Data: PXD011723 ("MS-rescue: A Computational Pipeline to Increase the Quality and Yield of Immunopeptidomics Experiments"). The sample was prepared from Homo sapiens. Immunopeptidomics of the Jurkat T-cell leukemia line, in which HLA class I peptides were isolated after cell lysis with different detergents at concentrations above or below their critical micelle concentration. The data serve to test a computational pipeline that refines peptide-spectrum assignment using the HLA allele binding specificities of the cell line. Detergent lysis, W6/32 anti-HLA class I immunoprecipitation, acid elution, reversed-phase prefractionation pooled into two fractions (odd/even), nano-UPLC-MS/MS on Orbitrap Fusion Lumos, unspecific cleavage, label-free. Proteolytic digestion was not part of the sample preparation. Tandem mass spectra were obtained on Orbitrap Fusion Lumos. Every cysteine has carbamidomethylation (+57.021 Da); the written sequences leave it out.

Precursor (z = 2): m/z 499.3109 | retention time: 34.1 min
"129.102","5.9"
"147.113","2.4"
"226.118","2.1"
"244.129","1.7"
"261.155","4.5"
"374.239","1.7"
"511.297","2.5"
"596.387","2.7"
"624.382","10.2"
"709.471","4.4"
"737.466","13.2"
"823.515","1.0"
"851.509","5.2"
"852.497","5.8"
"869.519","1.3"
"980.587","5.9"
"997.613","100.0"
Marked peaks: 147.113 y(1) | 261.155 y(2) | 374.239 y(3) | 511.297 b(5) | 624.382 b(6) | 737.466 b(7) | 851.509 b(8) | 129.102 y(1)-H2O | 244.129 y(2)-NH3 | 596.387 a(6) | 709.471 a(7) | 823.515 a(8) | 997.613 parent
Leading candidate: RVGPTILNK (99%)
Modified residues: none
Monoisotopic mass: 996.6080 Da
Mass error: -0.8 ppm
Cleavages seen: 4 of 8
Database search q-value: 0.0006
Protein match: Folliculin (FLCN, Q8NFG4)
Measured neutral mass: 996.607 Da